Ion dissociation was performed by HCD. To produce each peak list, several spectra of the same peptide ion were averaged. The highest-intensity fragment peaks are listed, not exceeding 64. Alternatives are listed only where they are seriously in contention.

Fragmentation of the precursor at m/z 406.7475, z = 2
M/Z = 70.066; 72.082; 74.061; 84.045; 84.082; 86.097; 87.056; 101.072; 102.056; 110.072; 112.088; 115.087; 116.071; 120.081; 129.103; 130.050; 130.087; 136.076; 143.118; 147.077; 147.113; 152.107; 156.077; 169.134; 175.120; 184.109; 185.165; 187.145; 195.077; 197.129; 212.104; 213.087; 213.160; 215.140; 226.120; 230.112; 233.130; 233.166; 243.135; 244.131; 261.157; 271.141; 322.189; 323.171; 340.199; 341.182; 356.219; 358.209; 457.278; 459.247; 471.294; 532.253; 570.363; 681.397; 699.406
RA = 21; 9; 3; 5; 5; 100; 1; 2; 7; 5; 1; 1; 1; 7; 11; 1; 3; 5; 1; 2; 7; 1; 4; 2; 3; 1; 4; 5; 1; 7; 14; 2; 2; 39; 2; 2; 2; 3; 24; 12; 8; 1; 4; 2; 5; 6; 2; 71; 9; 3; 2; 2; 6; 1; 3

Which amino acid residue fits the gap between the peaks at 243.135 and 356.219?
The residue matching the gap of 113.084 is leucine or isoleucine (L/I), residue mass 113.084.

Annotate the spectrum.
- 147.11: y1
- 261.16: y2
- 358.21: y3
- 457.28: y4
- 570.36: y5
- 243.14: b2
- 356.22: b3
- 129.10: y1-H2O
- 130.09: y1-NH3
- 244.13: y2-NH3
- 340.20: y3-H2O
- 341.18: y3-NH3
- 102.06: a1
- 215.14: a2
- 169.13: int. VP-CO
- 184.11: int. PN-CO
- 185.17: int. IV-CO
- 197.13: int. VP
- 212.10: int. PN
- 213.16: int. IV
- 70.07: P immonium
- 72.08: V immonium
- 84.05: E-H2O immonium
- 84.08: K-NH3 immonium
- 86.10: L/I immonium
- 87.06: N immonium

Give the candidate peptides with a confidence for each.
EIIVPNK
Est. probability: 95%
Could also be: n/a

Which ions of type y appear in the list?
y1, y2, y3, y4 and y5.

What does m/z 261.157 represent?
What appears at m/z 261.157 is y2, namely the last 2 residues (NK), charge 1+.